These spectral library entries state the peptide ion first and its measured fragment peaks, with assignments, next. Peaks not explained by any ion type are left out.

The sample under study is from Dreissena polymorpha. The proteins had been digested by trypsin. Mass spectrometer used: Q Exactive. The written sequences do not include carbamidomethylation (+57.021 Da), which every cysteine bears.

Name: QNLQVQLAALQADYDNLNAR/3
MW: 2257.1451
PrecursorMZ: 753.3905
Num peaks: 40
157.133 17 int(LA-CO)
175.119 42 y1
185.128 22 int(LA)
228.135 15 int(NL)
242.150 30 int(LQ)
243.109 8 b2
246.156 9 y2
313.188 13 int(QLA)
339.165 15 b3-NH3
341.219 9 int(LQV)
356.193 45 b3
360.199 15 y3
466.239 8 b4-H2O
467.225 16 b4-NH3
473.283 9 y4
484.253 13 b4
566.291 19 b5-NH3
581.265 13 y10-H2O^2
583.324 12 b5
587.327 58 y5
684.346 8 y6-H2O
693.370 10 b6-H2O
702.351 32 y6
711.378 38 b6
807.440 19 b7-NH3
824.467 17 b7
865.416 65 y7
877.482 8 b8-H2O
878.481 15 b8-NH3
895.504 10 b8
948.531 11 b9-H2O
949.511 15 b9-NH3
966.540 19 b9
980.443 87 y8
1051.480 100 y9
1161.531 11 y10-H2O
1162.511 30 y10-NH3
1179.542 46 y10
1292.633 16 y11
1363.659 11 y12
Estimated confidence: confident, 99%

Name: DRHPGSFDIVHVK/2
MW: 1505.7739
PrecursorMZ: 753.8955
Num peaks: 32
110.072 100 Imm-H
120.081 4 Imm-F
129.102 28 y1-H2O
130.086 6 y1-NH3
147.112 11 y1
209.140 14 int(VH-CO)
237.135 27 int(VH)
246.181 10 y2
255.108 10 b2-NH3
272.135 9 b2
350.216 3 int(IVH)
383.239 25 y3
392.166 2 b3-NH3
409.193 8 b3
456.702 22 b8^2
482.308 7 y4
513.244 21 b9^2
562.779 15 b10^2
595.394 7 y5
609.320 3 y11-H2O^2
631.306 37 b11^2
680.842 7 b12^2
681.340 8 b12^2 13C
696.382 10 y12^2
797.371 6 b7
912.394 38 b8
1025.478 22 b9
1096.550 26 a10
1098.589 9 y10
1107.531 3 b10-NH3
1124.547 78 b10
1261.617 7 b11
Estimated confidence: confident, 99%

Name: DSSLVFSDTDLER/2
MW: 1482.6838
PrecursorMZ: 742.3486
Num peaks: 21
120.081 45 Imm-F
173.129 17 int(SL-CO)
175.071 3 a2
175.119 42 y1
183.113 4 int(SL-H2O)
185.056 9 b2-H2O
201.124 21 int(SL)
203.066 4 b2
272.088 61 b3-H2O
290.097 21 b3
385.172 36 b4-H2O
403.184 16 b4
417.247 18 y3
502.255 4 b5
633.319 32 y5
748.350 14 y6
835.379 38 y7
964.435 4 y8-H2O
982.447 100 y8
1081.516 40 y9
1194.595 7 y10
Estimated confidence: confident, 99%

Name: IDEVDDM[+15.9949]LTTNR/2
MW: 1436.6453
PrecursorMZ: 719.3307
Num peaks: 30
102.055 19 Imm-E
175.119 48 y1
187.144 13 int(LT-CO)
201.123 47 a2
215.139 10 int(LT)
217.081 11 int(DE-CO)
229.118 100 b2
245.077 38 int(DE)
289.161 11 y2
330.167 6 a3
344.147 10 int(DEV)
358.160 49 b3
378.096 4 int(DDM[+15.9949])
390.208 29 y3
491.257 37 y4
604.341 22 y5
687.377 21 y6-CH4SO
710.321 40 p-H2O^2
710.819 60 p-NH3^2
751.382 18 y6
802.409 31 y7-CH4SO
866.401 20 y7
917.433 83 y8-CH4SO
981.429 53 y8
1016.501 29 y9-CH4SO
1080.501 20 y9
1145.544 15 y10-CH4SO
1209.539 5 y10
1260.562 21 y11-CH4SO
1324.575 6 y11
Estimated confidence: confident, 99%